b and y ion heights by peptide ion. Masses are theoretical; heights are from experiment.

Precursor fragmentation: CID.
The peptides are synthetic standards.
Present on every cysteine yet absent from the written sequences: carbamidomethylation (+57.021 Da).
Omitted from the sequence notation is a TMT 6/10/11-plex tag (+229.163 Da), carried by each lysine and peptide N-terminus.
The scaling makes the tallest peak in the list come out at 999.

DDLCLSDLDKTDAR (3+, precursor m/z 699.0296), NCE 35
246.156 = 330 <y2>
345.197 = 40 <b1>
410.248 = 120 <y5++>
460.224 = 130 <b2>
524.303 = 180 <y7++>
573.308 = 40 <b3>
581.817 = 10 <y8++>
625.333 = 10 <y9++>
681.875 = 10 <y10++>
733.339 = 40 <b4>
761.890 = 10 <y11++>
817.429 = 40 <b10++>
818.432 = 170 <y12++>
819.489 = 50 <y5>
846.423 = 40 <b5>
867.953 = 30 <b11++>
875.946 = 60 <y13++>
925.466 = 999 <b12++>
933.455 = 50 <b6>
934.516 = 20 <y6>
960.985 = 50 <b13++>
1047.600 = 10 <y7>
1048.482 = 180 <b7>
1276.593 = 100 <b9>

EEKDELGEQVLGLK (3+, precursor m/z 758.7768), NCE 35
359.213 = 70 <b1>
376.276 = 380 <y1>
423.260 = 40 <b3++>
443.800 = 10 <y6++>
480.774 = 589 <b4++>
488.255 = 60 <b2>
489.360 = 200 <y2>
536.832 = 10 <y8++>
545.295 = 430 <b5++>
546.381 = 999 <y3>
593.374 = 10 <y9++>
601.837 = 340 <b6++>
630.348 = 150 <b7++>
657.895 = 50 <y10++>
659.465 = 819 <y4>
694.869 = 849 <b8++>
715.409 = 60 <y11++>
808.433 = 849 <b10++>
845.513 = 30 <b3>
864.975 = 440 <b11++>
886.592 = 170 <y6>
893.485 = 460 <b12++>
950.027 = 170 <b13++>
958.559 = 120 <y13++>
960.540 = 90 <b4>
1015.635 = 50 <y7>
1072.656 = 130 <y8>
1089.583 = 40 <b5>
1185.740 = 60 <y9>
1202.667 = 30 <b6>
1259.688 = 20 <b7>
1314.783 = 100 <y10>
1388.731 = 40 <b8>
1429.810 = 10 <y11>
1516.790 = 10 <b9>

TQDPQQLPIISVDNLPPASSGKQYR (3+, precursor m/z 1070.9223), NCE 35
331.218 = 10 <b1>
459.276 = 20 <b2>
574.303 = 290 <b3>
611.841 = 30 <y9++>
660.367 = 340 <y10++>
671.356 = 10 <b4>
716.909 = 50 <y11++>
773.931 = 100 <y12++>
799.415 = 20 <b5>
823.499 = 10 <y4>
831.444 = 20 <y13++>
880.520 = 30 <y5>
924.494 = 50 <y15++>
927.473 = 80 <b6>
967.552 = 30 <y6>
981.036 = 30 <y16++>
1037.578 = 30 <y17++>
1040.557 = 440 <b7>
1054.584 = 50 <y7>
1086.105 = 20 <y18++>
1125.621 = 20 <y8>
1137.610 = 10 <b8>
1142.647 = 20 <y19++>
1206.676 = 10 <y20++>
1222.674 = 70 <y9>
1250.694 = 60 <b9>
1319.232 = 190 <y22++>
1319.727 = 999 <y10>
1363.778 = 90 <b10>
1376.745 = 20 <y23++>
1432.811 = 30 <y11>
1440.775 = 10 <y24++>
1450.810 = 20 <b11>
1518.824 = 40 <b24++>
1546.854 = 30 <y12>
1549.879 = 20 <b12>
1661.881 = 30 <y13>
1664.906 = 70 <b13>
1778.949 = 10 <b14>
1847.981 = 20 <y15>
1892.033 = 50 <b15>

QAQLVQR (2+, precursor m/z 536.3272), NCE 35
175.119 = 340 <y1>
303.178 = 70 <y2>
322.198 = 10 <y5++>
357.716 = 30 <y6++>
358.229 = 440 <b1>
402.246 = 160 <y3>
429.266 = 230 <b2>
515.330 = 619 <y4>
557.324 = 529 <b3>
643.389 = 210 <y5>
670.409 = 919 <b4>
714.426 = 679 <y6>
769.477 = 999 <b5>
897.536 = 579 <b6>

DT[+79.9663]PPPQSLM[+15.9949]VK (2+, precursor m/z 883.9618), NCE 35
345.197 = 60 <b1>
376.276 = 20 <y1>
526.211 = 340 <b2>
621.360 = 30 <y9++>
822.496 = 20 <y5>
1047.607 = 20 <y7>
1241.713 = 999 <y9>

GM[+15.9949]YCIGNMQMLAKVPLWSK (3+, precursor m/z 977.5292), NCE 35
376.276 = 161 <y1>
463.308 = 64 <y2>
649.387 = 97 <y3>
658.429 = 64 <y7++>
693.947 = 97 <y8++>
750.489 = 64 <y9++>
757.321 = 32 <b4>
762.471 = 32 <y4>
816.010 = 32 <y10++>
859.524 = 677 <y5>
870.405 = 97 <b5>
880.039 = 64 <y11++>
927.427 = 97 <b6>
945.559 = 999 <y12++>
958.592 = 193 <y6>
986.998 = 193 <b13++>
1036.532 = 644 <b14++>
1087.633 = 64 <y15++>
1141.600 = 129 <b16++>
1167.649 = 64 <y16++>
1234.640 = 64 <b17++>
1278.156 = 64 <b18++>
1300.569 = 32 <b9>
1315.850 = 32 <y7>
1386.887 = 161 <y8>

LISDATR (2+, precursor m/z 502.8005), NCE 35
175.119 = 100 <y1>
276.167 = 20 <y2>
343.254 = 120 <b1>
347.204 = 889 <y3>
456.338 = 100 <b2>
462.231 = 50 <y4>
543.370 = 60 <b3>
549.263 = 60 <y5>
658.397 = 999 <b4>
662.347 = 110 <y6>
729.434 = 120 <b5>
830.482 = 80 <b6>

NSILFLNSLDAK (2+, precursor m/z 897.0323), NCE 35
344.213 = 148 <b1>
376.276 = 284 <y1>
431.245 = 259 <b2>
447.313 = 987 <y2>
495.295 = 12 <y7++>
544.329 = 432 <b3>
562.340 = 160 <y3>
568.829 = 37 <y8++>
625.371 = 25 <y9++>
657.413 = 567 <b4>
675.424 = 148 <y4>
725.429 = 111 <y11++>
762.456 = 321 <y5>
804.482 = 567 <b5>
876.499 = 999 <y6>
917.566 = 370 <b6>
989.583 = 419 <y7>
1031.609 = 247 <b7>
1118.641 = 99 <b8>
1136.651 = 456 <y8>
1231.725 = 86 <b9>
1249.735 = 432 <y9>
1346.752 = 703 <b10>
1362.819 = 62 <y10>
1417.789 = 123 <b11>
1449.851 = 111 <y11>

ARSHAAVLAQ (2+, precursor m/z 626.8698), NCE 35
218.114 = 20 <y2>
376.722 = 50 <b5++>
398.719 = 40 <y8++>
412.240 = 160 <b6++>
457.308 = 20 <b2>
461.775 = 380 <b7++>
476.770 = 30 <y9++>
518.317 = 649 <b8++>
544.340 = 30 <b3>
553.835 = 999 <b9++>
681.399 = 20 <b4>
709.399 = 10 <y7>
752.436 = 20 <b5>
823.474 = 30 <b6>
922.542 = 80 <b7>
1035.626 = 60 <b8>
1106.663 = 60 <b9>

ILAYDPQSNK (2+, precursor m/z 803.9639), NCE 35
343.254 = 999 <b1>
376.276 = 490 <y1>
401.735 = 70 <y5++>
456.338 = 749 <b2>
459.248 = 160 <y6++>
490.319 = 270 <y2>
527.375 = 949 <b3>
540.780 = 50 <y7++>
576.298 = 130 <y8++>
577.351 = 789 <y3>
632.840 = 150 <y9++>
690.439 = 709 <b4>
705.409 = 290 <y4>
805.466 = 90 <b5>
902.518 = 230 <b6>
917.489 = 370 <y6>
1030.577 = 160 <b7>
1080.552 = 400 <y7>
1117.609 = 100 <b8>
1151.589 = 380 <y8>
1231.652 = 170 <b9>
1264.673 = 789 <y9>